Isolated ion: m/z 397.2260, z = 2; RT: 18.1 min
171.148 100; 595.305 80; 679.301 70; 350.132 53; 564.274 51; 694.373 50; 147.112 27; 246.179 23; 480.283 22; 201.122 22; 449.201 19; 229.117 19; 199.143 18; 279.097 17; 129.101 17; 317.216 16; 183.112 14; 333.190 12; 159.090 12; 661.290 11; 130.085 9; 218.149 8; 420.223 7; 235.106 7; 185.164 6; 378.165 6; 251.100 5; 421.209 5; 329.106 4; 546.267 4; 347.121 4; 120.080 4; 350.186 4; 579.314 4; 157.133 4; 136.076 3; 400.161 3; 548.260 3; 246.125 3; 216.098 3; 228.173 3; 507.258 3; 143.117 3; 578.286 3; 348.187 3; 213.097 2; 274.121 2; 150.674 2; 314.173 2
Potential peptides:
1. VVDYAVK (0.99)
Modifications: none
Chemical formula: C37H60N8O11
Calculated mass: 792.4382 Da
Precursor mass error: -0.9 ppm
Intensity explained: 61%
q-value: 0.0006
Neutral mass: 792.437 Da
Stretches of unproven order: none
Annotated peaks: 147.11: y1; 246.18: y2; 317.22: y3; 480.28: y4; 595.31: y5; 694.37: y6; 199.14: b2; 314.17: b3; 129.10: y1-H2O; 130.09: y1-NH3; 171.15: a2; 235.11: int. YA; 251.10: int. DY-CO; 279.10: int. DY; 350.13: int. DYA; 378.17: int. VDY; 449.20: int. VDYA; 136.08: immonium Y

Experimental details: The sample under study is from Caenorhabditis elegans. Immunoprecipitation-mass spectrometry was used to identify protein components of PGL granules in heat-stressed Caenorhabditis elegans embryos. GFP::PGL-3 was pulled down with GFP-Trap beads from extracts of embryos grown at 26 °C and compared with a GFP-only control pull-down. Experimental condition: material: embryos; treatment: heat stress (26 °C); extract: GFP-Trap immunoprecipitation. The proteins had been digested by trypsin. MS instrument: Orbitrap Exploris 480 | fragmentation: HCD.